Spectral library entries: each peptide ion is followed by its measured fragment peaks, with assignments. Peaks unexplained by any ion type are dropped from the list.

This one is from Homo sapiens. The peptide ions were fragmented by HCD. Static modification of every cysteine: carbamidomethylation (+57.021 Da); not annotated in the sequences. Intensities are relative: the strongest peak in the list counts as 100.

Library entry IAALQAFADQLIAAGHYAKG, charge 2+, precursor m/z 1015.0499
mz:1533.812 ab:6 y_15 iso1
mz:1532.796 ab:6 y_15
mz:1315.682 ab:9 y_13 iso1
mz:1314.672 ab:9 y_13
mz:1243.643 ab:7 y_12
mz:1128.619 ab:6 y_11
mz:1111.593 ab:8 y_11-17
mz:1000.562 ab:9 y_10
mz:887.474 ab:21 y_9
mz:774.391 ab:39 y_8
mz:703.353 ab:19 y_7
mz:632.315 ab:26 y_6
mz:575.294 ab:22 y_5
mz:568.344 ab:9 b_6
mz:497.309 ab:5 b_5
mz:438.234 ab:14 y_4
mz:429.186 ab:5 internal AGHY
mz:384.224 ab:20 internal AALQ
mz:369.249 ab:11 b_4
mz:358.150 ab:10 internal GHY
mz:357.175 ab:4 internal DQL
mz:347.172 ab:6 internal QAF
mz:341.254 ab:12 a_4
mz:313.187 ab:28 internal ALQ
mz:301.128 ab:5 internal HY
mz:256.165 ab:100 b_3
mz:244.094 ab:5 internal DQ
mz:242.150 ab:26 internal LQ
mz:219.113 ab:7 internal AF
mz:204.134 ab:7 y_2
mz:200.103 ab:6 internal QA
mz:185.128 ab:77 b_2
mz:157.133 ab:29 a_2
mz:136.075 ab:5 imm. Y
mz:120.081 ab:10 imm. F
mz:101.071 ab:13 imm. Q
Probability correct: 99%